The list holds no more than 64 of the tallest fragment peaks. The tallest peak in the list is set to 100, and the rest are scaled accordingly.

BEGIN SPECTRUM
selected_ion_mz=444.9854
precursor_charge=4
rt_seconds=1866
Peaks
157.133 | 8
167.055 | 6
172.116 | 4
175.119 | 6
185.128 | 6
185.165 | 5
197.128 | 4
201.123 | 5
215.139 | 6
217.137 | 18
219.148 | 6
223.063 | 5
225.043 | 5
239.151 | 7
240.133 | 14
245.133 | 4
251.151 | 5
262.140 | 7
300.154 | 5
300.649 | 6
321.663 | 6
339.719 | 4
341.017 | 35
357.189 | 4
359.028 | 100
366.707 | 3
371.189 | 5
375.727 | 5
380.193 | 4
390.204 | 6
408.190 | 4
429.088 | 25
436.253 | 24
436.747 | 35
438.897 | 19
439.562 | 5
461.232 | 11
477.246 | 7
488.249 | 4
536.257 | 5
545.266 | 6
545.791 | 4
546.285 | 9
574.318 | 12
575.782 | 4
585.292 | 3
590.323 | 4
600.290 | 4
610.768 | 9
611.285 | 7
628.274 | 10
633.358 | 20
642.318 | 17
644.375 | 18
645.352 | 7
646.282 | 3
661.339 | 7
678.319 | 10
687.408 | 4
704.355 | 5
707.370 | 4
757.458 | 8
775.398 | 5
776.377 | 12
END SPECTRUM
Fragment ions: {"y1": 175.119, "b2": 251.151, "y6²⁺": 321.663, "y4": 488.249, "y10²⁺": 536.257, "y5": 545.266, "b5-NH3": 590.323, "y6": 642.318, "b12²⁺": 645.352}
Rank 1: HLKVEVDGEKPGPTDR
Probability: 90%
Next best: none found
PTMs: none; Elemental formula: C76H125N23O26; Monoisotopic mass: 1775.9166 Da; Precursor mass error: -2.3 ppm; Share of listed intensity explained: 10%; Cleavages seen: 6 of 15; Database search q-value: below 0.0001; Order not shown by the fragments: H1-L2, K3-V6, D7-K10, P13-D15
Likely co-fragmented peptide: ELHEHLLAQDK (3+), giving y2 262.140, b3 380.193, y4 461.232, y5 574.318, y6 687.408

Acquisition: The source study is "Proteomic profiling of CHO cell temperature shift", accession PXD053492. This one is from Cricetulus griseus. Experimental condition: strain: CHO-K1 (monoclonal antibody producing); material: cells; medium: SFM-II; treatment: 37 °C (no shift). Digest: trypsin. Run on Orbitrap Eclipse, fragmented with HCD.